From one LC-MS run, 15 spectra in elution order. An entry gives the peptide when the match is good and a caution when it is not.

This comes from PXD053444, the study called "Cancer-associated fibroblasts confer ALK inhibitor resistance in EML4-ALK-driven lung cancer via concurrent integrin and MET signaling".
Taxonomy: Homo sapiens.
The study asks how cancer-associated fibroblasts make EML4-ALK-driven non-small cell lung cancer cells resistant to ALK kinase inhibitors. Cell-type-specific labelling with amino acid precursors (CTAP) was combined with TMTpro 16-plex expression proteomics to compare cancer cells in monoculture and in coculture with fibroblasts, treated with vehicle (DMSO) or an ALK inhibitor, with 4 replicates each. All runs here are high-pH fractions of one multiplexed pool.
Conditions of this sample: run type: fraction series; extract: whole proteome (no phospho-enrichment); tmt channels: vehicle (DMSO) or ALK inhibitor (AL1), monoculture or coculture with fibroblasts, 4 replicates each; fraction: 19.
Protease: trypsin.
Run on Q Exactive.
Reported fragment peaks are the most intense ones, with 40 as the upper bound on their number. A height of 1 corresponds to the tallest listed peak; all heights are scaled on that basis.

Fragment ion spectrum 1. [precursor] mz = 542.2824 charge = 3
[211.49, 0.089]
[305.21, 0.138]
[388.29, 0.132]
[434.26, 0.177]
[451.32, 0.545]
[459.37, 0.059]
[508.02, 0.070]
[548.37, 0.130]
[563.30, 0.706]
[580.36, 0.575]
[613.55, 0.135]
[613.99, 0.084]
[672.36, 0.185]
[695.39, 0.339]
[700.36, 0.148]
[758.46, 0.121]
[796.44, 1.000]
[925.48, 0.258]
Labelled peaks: y4 796.44, b2 563.30, y2 580.36, y1 451.32, y3 695.39, y5 925.48, a3 672.36, b1 434.26, b3 700.36, cleaved tag 305.21
Leading candidate: (tmtpro)-EEHETDEK(tmtpro) [0.99]
Molecular formula: C56[13C]14H111N13[15N]4O26; Error: +1.0 ppm; Measured neutral mass: 1623.825 Da

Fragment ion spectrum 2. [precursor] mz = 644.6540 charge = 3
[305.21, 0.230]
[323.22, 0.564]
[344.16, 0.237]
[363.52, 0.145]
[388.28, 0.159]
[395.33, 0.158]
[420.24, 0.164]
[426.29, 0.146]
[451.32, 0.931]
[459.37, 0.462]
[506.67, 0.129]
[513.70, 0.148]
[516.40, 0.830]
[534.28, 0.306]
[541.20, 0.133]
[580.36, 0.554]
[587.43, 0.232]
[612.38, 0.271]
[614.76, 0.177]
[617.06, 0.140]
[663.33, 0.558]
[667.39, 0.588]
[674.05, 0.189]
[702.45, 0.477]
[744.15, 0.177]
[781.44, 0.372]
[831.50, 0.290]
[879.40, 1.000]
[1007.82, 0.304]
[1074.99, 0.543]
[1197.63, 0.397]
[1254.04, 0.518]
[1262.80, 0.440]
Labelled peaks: b5 879.40, y1 451.32, y3 667.39, b3 663.33, y2 580.36, y4 781.44, b2 534.28, cleaved tag 305.21, b1 420.24
Leading candidate: (tmtpro)-DNETDQGSNSEK(tmtpro) [0.98]
Molecular formula: C65[13C]14H128N18[15N]4O33; Error: +1.9 ppm; Measured neutral mass: 1930.940 Da

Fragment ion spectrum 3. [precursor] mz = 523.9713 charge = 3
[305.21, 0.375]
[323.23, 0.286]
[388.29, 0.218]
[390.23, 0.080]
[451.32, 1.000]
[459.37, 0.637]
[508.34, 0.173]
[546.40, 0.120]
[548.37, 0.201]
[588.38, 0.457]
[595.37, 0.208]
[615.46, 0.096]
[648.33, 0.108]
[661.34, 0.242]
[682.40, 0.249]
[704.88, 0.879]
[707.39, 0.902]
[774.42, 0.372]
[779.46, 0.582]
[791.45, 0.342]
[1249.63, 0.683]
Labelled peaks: y1 451.32, y5 779.46, cleaved tag 305.21, b4-NH3 774.42, b4 791.45, y4 682.40, b3-NH3 661.34, y3 595.37, y2 508.34, y5++ 390.23
Leading candidate: (tmtpro)-RC(cam)GLPSSGK(tmtpro) [0.99]
Molecular formula: C54[13C]14H118N16[15N]4O19S; Error: -2.1 ppm; Measured neutral mass: 1568.892 Da

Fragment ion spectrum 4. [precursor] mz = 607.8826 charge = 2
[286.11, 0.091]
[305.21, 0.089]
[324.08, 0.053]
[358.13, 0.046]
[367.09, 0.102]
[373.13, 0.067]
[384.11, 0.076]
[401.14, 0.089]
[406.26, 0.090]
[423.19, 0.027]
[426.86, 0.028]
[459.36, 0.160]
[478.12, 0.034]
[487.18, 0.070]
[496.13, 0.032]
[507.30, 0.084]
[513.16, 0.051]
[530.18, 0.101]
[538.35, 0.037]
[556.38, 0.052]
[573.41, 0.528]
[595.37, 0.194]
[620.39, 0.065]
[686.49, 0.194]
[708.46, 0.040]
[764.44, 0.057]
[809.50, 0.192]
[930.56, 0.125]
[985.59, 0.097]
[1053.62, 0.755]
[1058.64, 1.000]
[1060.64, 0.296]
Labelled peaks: nothing assigned
Leading candidate: unassigned
Measured neutral mass: 1213.751 Da

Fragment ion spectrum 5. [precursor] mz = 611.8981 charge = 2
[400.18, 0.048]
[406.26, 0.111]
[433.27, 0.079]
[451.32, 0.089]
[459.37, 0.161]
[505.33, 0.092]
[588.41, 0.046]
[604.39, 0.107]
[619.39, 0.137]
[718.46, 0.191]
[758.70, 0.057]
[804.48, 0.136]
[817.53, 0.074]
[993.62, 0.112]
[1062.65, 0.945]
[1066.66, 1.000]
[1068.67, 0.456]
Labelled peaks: y6 718.46, y5 619.39, b1 406.26, b3 604.39, b2 505.33, y7 817.53
Leading candidate: (tmtpro)-TVVFLALR [0.45]
Measured neutral mass: 1221.782 Da

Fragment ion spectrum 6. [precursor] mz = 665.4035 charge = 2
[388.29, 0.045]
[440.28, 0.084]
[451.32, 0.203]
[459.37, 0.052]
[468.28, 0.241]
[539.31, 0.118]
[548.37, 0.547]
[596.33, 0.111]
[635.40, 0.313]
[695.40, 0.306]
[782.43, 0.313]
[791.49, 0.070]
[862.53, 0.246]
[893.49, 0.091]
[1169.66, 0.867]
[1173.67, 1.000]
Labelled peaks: y2 548.37, y3 635.40, b5 782.43, b4 695.40, y6 862.53, b1 468.28, y1 451.32, b2 539.31, b3 596.33, a1 440.28, y5 791.49
Leading candidate: (tmtpro)-YAGVSPK(tmtpro) [0.99]
Molecular formula: C49[13C]14H102N10[15N]4O16; Error: -1.9 ppm; Measured neutral mass: 1328.792 Da

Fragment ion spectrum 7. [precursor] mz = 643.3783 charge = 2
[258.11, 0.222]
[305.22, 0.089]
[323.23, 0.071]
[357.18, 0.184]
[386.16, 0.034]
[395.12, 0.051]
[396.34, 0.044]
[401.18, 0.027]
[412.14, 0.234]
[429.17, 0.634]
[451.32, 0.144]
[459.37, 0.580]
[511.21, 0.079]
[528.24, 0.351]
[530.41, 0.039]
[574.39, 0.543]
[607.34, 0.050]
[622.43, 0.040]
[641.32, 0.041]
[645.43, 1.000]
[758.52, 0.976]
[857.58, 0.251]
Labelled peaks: nothing assigned
Leading candidate: none found
Measured neutral mass: 1284.742 Da

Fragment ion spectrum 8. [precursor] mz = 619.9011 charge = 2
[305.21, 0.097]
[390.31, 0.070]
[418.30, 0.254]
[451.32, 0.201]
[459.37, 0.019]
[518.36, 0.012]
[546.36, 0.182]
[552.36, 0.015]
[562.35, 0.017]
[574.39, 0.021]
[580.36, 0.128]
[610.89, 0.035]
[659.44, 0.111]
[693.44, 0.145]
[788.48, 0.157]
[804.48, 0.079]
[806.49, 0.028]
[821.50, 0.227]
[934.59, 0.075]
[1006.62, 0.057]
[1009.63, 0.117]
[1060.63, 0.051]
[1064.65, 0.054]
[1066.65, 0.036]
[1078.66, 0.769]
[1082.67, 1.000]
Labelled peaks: nothing assigned
Leading candidate: no confident match
Measured neutral mass: 1237.788 Da

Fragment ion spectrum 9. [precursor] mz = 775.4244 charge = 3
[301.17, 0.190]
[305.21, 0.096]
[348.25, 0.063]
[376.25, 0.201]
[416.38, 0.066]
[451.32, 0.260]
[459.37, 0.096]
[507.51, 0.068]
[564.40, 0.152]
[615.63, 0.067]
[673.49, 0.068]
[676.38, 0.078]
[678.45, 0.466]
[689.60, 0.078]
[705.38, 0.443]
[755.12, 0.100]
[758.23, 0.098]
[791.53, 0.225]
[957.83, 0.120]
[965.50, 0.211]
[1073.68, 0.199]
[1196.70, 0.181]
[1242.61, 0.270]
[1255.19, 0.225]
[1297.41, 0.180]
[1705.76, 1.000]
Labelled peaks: y3 678.45, b4 705.38, b8 1242.61, y1 451.32, y4 791.53, b6 965.50, b1 376.25, y8 1196.70, y2 564.40, cleaved tag 305.21, a1 348.25
Leading candidate: (tmtpro)-AQSNPYYNGPHLNLK(tmtpro) [0.99]
Molecular formula: C93[13C]14H164N24[15N]4O29; Error: -2.4 ppm; Measured neutral mass: 2323.251 Da

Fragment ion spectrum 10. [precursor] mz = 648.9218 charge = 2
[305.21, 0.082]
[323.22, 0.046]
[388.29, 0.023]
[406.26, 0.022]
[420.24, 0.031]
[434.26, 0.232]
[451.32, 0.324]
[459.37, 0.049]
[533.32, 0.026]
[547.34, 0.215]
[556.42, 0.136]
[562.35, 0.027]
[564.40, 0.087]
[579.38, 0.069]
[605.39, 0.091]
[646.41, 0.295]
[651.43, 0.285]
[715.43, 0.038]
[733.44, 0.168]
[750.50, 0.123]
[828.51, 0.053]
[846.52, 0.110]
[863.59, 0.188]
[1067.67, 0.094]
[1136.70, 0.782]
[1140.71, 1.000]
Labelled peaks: b3 646.41, y5 651.43, b1 434.26, b2 547.34, y7 863.59, y6 750.50, cleaved tag 305.21, a1 406.26
Leading candidate: (tmtpro)-ELVILLRH [0.35]
Measured neutral mass: 1295.829 Da

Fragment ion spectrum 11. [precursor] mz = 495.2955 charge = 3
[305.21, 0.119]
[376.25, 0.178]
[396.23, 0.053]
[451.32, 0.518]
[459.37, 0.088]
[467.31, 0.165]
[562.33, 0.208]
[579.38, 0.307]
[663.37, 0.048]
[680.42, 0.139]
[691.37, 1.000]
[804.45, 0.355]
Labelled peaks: b3 691.37, y1 451.32, b4 804.45, y2 579.38, b2 562.33, b1 376.25, y3 680.42, cleaved tag 305.21, a3 663.37
Leading candidate: (tmtpro)-AWELTQK(tmtpro) [0.99]
Molecular formula: C56[13C]14H112N12[15N]4O18; Error: -3.0 ppm; Measured neutral mass: 1482.865 Da

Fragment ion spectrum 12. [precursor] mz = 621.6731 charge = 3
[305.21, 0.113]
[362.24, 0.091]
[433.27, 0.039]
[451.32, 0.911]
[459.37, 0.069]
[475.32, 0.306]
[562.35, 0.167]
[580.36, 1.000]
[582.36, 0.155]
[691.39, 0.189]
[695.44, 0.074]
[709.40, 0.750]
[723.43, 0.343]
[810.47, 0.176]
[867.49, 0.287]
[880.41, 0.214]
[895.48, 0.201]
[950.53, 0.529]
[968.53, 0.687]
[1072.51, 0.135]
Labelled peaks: y2 580.36, y1 451.32, y3 709.40, b7 968.53, b7-H2O 950.53, b4 723.43, b2 475.32, b6 867.49, y4 895.48, y3-H2O 691.39, b5 810.47, y2-H2O 562.35, cleaved tag 305.21, b1 362.24, a4 695.44
Leading candidate: (tmtpro)-GIFTSGTWEEK(tmtpro) [0.99]
Molecular formula: C73[13C]14H133N15[15N]4O25; Error: -5.2 ppm; Measured neutral mass: 1861.997 Da

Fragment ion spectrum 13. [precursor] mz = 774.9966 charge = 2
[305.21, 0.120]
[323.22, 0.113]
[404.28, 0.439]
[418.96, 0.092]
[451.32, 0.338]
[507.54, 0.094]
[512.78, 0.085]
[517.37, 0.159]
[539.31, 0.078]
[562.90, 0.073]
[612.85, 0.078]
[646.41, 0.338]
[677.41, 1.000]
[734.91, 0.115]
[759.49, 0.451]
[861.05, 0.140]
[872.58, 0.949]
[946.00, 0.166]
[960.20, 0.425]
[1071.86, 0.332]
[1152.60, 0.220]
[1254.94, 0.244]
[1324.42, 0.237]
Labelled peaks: y3 677.41, b5 872.58, b4 759.49, b1 404.28, b3 646.41, y1 451.32, b2 517.37, cleaved tag 305.21
Leading candidate: (tmtpro)-VIELLPEK(tmtpro) [0.85]
Molecular formula: C60[13C]14H127N11[15N]4O19; Error: +0.2 ppm; Measured neutral mass: 1547.979 Da

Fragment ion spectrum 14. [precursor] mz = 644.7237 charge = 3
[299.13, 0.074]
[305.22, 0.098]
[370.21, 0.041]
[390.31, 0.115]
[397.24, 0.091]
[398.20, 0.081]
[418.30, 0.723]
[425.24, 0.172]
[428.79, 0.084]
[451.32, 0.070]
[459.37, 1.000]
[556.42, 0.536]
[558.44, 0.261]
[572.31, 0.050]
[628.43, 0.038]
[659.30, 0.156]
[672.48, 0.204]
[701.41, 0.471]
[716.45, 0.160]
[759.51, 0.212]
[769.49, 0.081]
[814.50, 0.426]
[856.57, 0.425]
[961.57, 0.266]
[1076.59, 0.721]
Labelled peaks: nothing assigned
Leading candidate: unidentified
Measured neutral mass: 1931.149 Da

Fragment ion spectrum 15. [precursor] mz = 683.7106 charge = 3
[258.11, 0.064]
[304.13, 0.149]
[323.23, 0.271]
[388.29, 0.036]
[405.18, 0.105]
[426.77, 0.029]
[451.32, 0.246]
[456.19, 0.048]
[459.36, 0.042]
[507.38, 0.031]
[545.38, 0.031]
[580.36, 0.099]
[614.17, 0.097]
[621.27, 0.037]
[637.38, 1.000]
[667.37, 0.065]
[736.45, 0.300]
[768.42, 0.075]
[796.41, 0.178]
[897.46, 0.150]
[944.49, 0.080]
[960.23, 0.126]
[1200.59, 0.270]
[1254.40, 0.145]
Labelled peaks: nothing assigned
Leading candidate: no peptide assigned
Measured neutral mass: 2048.110 Da